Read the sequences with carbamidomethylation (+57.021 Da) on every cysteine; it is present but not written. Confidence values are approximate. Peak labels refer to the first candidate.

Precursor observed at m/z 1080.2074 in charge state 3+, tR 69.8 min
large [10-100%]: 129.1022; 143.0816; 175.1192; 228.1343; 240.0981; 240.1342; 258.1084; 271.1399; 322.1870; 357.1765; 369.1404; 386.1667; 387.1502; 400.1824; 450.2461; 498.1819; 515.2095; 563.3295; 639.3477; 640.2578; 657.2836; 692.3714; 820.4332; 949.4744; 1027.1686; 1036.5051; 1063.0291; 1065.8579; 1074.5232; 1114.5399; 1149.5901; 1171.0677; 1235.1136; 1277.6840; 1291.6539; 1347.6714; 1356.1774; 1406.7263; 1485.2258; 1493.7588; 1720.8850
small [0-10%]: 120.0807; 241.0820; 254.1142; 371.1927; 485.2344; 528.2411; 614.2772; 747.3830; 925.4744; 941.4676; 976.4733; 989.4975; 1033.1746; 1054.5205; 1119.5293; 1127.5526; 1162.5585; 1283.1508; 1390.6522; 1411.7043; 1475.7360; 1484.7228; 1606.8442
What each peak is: 175.1192 (y1 +R), 322.1870 (y2 +F), 450.2461 (y3 +Q), 563.3295 (y4 +L), 692.3714 (y5 +E), 820.4332 (y6 +Q), 949.4744 (y7 +E), 1036.5051 (y8 +S), 1149.5901 (y9 +L), 1277.6840 (y10 +K), 639.3477 (y10^2+), 1406.7263 (y11 +E), 1493.7588 (y12 +S), 747.3830 (y12^2+), 1606.8442 (y13 +L), 1720.8850 (y14 +N), 989.4975 (y16^2+ +EQ), 1063.0291 (y17^2+ +F), 1127.5526 (y18^2+ +E), 1171.0677 (y19^2+ +S), 1235.1136 (y20^2+ +K), 1291.6539 (y21^2+ +L), 1356.1774 (y22^2+ +E), 1484.7228 (y24^2+ +EQ), 143.0816 (b1 +[+43.0058]-V), 271.1399 (b2 +Q), 400.1824 (b3 +E), 528.2411 (b4 +Q), 657.2836 (b5 +E), 1114.5399 (b9), 1390.6522 (b11 +FE), 1475.7360 (y12-18), 1054.5205 (y17-17^2+), 1162.5585 (y19-17^2+), 1283.1508 (y21-17^2+), 1347.6714 (y22-17^2+), 1411.7043 (y23-17^2+), 254.1142 (b2-17), 640.2578 (b5-17), 1074.5232 (p-17^3+), 228.1343 (internal NL), 240.0981 (internal QE-18), 258.1084 (internal QE), 369.1404 (internal EQE-18), 371.1927 (internal QEL), 386.1667 (internal QEQ), 387.1502 (internal EQE), 485.2344 (internal EQNL), 515.2095 (internal QEQE), 120.0807 (imm. F), 1485.2258 (y24^2+ isotope)
Ranked matches:
1) [+43.0058]-VQEQELKSEFEQNLSEKLSEQELQFR, probability 99%
Calculated mass: 3237.5790 Da
Bond coverage: 25 of 25
From protein: MICOS complex subunit MIC60 (IMMT, Q16891)
Location: 500-525
Taxon: Homo sapiens

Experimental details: The sample originates from Homo sapiens. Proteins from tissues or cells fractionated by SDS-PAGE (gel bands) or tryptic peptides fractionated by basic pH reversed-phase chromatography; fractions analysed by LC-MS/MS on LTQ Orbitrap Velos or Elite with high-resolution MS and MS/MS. Sample details: clinical group: histologically normal; time: adult; material: natural killer cells; extract: basic reversed-phase peptide fractionation; method: basic reversed-phase fractionation, LTQ Orbitrap Elite; fraction: 12. Protease: trypsin. Precursors were fragmented using HCD.